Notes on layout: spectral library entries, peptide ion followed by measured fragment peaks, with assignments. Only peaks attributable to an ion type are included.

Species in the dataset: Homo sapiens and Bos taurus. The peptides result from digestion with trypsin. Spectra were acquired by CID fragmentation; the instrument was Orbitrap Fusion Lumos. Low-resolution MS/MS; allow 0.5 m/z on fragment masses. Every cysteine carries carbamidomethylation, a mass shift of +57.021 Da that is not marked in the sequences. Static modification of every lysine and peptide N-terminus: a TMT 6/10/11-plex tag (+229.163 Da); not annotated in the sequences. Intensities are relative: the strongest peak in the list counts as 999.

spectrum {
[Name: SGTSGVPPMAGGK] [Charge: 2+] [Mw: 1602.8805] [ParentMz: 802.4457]
m/z (Th)	Abund	label
376.2	114	y1
473.3	58	y3-NH3
475.3	110	b3
490.3	106	y3
561.3	88	y4
562.3	93	b4
619.3	246	b5
620.3	90	b5 13C
675.3	34	y5-NH3
690.3	312	a6
700.3	38	b6-H2O
718.3	894	b6
719.3	496	b6 13C
789.4	95	y6
790.4	55	y6 13C
793.6	112	precursor-H2O²⁺
886.4	999	y7
1042.4	32	y9
1043.4	109	b9
}
Confidence in the match: 0.99

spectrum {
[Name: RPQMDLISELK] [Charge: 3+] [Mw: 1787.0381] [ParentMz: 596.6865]
m/z (Th)	Abund	label
376.2	379	y1
377.2	94	y1 13C
429.2	999	b5²⁺
485.7	238	b6²⁺
489.3	359	y2
490.3	110	y2 13C
542.2	334	b7²⁺
585.7	88	b8²⁺
618.3	150	y3
619.3	55	y3 13C
650.3	270	b9²⁺
705.3	597	y4
706.3	196	y4 13C
706.8	98	b10²⁺
818.3	193	y5
819.3	62	y5 13C
857.3	50	b5
931.4	386	y6
932.4	219	y6 13C
}
Confidence in the match: 0.99